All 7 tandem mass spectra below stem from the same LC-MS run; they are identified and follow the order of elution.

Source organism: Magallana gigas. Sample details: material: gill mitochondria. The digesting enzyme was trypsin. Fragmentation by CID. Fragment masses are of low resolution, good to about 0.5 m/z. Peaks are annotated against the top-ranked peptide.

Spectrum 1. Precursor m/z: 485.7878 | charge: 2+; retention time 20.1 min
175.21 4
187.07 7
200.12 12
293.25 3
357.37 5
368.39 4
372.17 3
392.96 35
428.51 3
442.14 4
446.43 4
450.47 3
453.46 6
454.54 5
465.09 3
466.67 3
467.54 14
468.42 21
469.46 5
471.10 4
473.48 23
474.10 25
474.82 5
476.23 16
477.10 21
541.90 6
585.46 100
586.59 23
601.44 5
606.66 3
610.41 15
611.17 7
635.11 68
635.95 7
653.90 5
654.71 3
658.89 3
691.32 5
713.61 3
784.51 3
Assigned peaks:
175.21 → y1
585.46 → y5
293.25 → y5²⁺
713.61 → y6
357.37 → y6²⁺
477.10 → parent-H2O²⁺
586.59 → y5+i
Match: QEKISIPR (prob. 90%)

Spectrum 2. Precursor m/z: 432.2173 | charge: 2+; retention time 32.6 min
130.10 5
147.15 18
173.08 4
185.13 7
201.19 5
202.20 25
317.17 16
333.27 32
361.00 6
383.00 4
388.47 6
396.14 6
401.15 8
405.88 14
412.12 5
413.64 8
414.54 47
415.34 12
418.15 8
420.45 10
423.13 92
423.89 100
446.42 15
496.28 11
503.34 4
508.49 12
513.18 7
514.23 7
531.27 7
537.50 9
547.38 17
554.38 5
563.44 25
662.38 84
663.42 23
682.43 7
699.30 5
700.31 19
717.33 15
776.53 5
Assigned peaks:
147.15 → y1
333.27 → y2
446.42 → y3
547.38 → y4
662.38 → y5
776.53 → y6
202.20 → b2
317.17 → b3
418.15 → b4
531.27 → b5
717.33 → b6
130.10 → y1-NH3
185.13 → b2-NH3
401.15 → b4-NH3
513.18 → b5-H2O
699.30 → b6-H2O
700.31 → b6-NH3
503.34 → a5
423.13 → parent-H2O²⁺
663.42 → y5+i
Match: SNDTLWK (prob. 99%)

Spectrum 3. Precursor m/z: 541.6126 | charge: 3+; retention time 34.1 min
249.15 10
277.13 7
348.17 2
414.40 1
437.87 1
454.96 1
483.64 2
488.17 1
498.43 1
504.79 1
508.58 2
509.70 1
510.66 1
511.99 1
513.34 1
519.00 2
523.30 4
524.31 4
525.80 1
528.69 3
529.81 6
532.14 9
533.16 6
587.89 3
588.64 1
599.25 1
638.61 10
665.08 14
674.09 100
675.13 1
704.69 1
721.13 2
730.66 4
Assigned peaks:
587.89 → y10²⁺
638.61 → y11²⁺
674.09 → y12²⁺
277.13 → b2
665.08 → y12-H2O²⁺
532.14 → b5-H2O
249.15 → a2
Match: YLATTQMEPVDARK (prob. 90%)

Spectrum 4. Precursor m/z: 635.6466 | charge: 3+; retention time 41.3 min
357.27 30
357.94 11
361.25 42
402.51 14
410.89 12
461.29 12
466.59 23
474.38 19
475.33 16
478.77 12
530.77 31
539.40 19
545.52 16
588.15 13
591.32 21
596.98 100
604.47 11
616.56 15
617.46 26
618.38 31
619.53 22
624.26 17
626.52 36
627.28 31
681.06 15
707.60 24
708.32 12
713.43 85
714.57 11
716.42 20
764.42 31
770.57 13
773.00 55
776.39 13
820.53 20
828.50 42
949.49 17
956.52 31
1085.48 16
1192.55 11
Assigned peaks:
361.25 → y3
474.38 → y4
545.52 → y5
713.43 → y7
357.27 → y7²⁺
828.50 → y8
956.52 → y9
478.77 → y9²⁺
1085.48 → y10
770.57 → y15²⁺
820.53 → b8
410.89 → b8²⁺
949.49 → b9
539.40 → b10²⁺
1192.55 → b11
596.98 → b11²⁺
681.06 → b13²⁺
716.42 → b14²⁺
773.00 → b15²⁺
707.60 → b14-H2O²⁺
714.57 → y7+i
Match: NHNGIGNIEQDPAALGER (prob. 99%)

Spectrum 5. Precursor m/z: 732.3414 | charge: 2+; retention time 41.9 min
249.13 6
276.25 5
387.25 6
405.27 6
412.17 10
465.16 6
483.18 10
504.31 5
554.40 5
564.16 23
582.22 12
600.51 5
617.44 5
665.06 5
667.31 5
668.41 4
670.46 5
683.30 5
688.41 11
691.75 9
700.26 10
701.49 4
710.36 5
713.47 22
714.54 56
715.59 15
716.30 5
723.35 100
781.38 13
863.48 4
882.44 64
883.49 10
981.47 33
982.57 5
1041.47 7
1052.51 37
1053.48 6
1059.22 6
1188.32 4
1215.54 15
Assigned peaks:
276.25 → y2
405.27 → y3
504.31 → y4
667.31 → y5
781.38 → y6
882.44 → y7
981.47 → y8
1052.51 → y9
1215.54 → y10
249.13 → b2
412.17 → b3
483.18 → b4
582.22 → b5
683.30 → b6
387.25 → y3-H2O
465.16 → b4-H2O
564.16 → b5-H2O
1041.47 → b9-H2O
554.40 → a5
723.35 → parent-H2O²⁺
883.49 → y7+i
982.57 → y8+i
1053.48 → y9+i
Match: M(ox)TYAVTNYVEEK (prob. 99%)

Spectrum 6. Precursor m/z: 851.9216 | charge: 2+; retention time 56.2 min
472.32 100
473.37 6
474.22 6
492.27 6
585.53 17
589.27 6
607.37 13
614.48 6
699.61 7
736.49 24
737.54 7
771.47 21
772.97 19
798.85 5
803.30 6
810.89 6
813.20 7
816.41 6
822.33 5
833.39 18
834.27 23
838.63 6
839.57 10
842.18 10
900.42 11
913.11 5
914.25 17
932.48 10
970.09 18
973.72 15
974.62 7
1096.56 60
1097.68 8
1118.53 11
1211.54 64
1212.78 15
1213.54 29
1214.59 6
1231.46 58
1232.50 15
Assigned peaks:
472.32 → y4
585.53 → y5
771.47 → y7
900.42 → y8
1096.56 → y10
1211.54 → y11
699.61 → y13²⁺
772.97 → y14²⁺
492.27 → b5
607.37 → b6
803.30 → b8
932.48 → b9
1118.53 → b11
1231.46 → b12
474.22 → b5-H2O
589.27 → b6-H2O
1213.54 → b12-H2O
473.37 → y4+i
1097.68 → y10+i
1214.59 → b12-H2O+i
1232.50 → b12+i
Match: SAFSVDPVEGEIPAER (prob. 99%)

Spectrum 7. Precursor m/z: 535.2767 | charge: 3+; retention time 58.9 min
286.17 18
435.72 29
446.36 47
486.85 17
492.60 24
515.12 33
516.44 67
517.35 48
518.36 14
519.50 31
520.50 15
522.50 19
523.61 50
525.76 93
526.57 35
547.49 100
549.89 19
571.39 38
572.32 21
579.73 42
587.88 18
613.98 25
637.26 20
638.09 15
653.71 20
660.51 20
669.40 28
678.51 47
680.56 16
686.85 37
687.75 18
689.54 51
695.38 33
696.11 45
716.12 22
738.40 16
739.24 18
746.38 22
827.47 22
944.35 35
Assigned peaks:
446.36 → y4
547.49 → y5
660.51 → y6
944.35 → b8
579.73 → b10²⁺
549.89 → y10-H2O²⁺
613.98 → y11-H2O²⁺
Match: VMEQDINNLTASIR (prob. 90%)